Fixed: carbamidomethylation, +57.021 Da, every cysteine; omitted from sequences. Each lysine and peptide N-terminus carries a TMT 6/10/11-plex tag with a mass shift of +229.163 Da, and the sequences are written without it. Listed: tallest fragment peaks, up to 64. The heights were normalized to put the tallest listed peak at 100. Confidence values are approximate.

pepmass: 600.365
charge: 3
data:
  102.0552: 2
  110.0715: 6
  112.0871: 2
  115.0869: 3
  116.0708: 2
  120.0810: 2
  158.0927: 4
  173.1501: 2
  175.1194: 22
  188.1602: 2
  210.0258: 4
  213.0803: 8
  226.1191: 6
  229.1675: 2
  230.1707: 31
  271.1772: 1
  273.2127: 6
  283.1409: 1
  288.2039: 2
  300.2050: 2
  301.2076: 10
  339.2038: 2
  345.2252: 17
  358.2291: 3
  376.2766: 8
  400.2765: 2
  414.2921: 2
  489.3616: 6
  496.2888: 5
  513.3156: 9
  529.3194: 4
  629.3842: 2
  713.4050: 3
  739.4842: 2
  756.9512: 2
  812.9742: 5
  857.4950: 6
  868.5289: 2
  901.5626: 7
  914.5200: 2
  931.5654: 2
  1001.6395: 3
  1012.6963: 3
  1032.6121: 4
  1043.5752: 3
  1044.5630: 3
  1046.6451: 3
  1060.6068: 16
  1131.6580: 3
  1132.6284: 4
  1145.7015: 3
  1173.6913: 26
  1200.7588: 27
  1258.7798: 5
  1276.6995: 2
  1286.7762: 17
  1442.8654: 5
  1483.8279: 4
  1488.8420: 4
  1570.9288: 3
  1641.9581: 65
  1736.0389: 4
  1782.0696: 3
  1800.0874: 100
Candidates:
  QSKEELIPQLR: confident
Modified residues: only the fixed ones
Calculated mass: 1798.0718 Da
Intensity explained: 31%
Bonds covered: 7 of 10
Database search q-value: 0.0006
Taxon: Homo sapiens
Neutral mass: 1798.073 Da
Assignments: imm(E) = 102.0552, imm(R-NH3) = 112.0871, y(1)-NH3 = 158.0927, y(1) = 175.1194, tag ion = 230.1707, y(2)-NH3 = 271.1772, y(2) = 288.2039, int IPQ = 339.2038, b(1) = 358.2291, y(4)-NH3 = 496.2888, y(4) = 513.3156, y(6) = 739.4842, y(7) = 868.5289, b(4) = 931.5654, a(5) = 1032.6121, b(5)-NH3 = 1043.5752, b(5) = 1060.6068, a(6) = 1145.7015, b(6) = 1173.6913, a(7) = 1258.7798, b(7) = 1286.7762

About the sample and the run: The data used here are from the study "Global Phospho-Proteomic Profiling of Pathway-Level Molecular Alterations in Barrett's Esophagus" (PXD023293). The sample under study is from Homo sapiens. Sample details: material: esophageal biopsy; multiplexed: Barrett's esophagus, paired adjacent normal and non-Barrett's control biopsies. Proteins were subjected to digestion with trypsin. Spectrometer: Q Exactive HF-X. Fragment m/z values are singly charged equivalents where a charge could be assigned, and as recorded otherwise.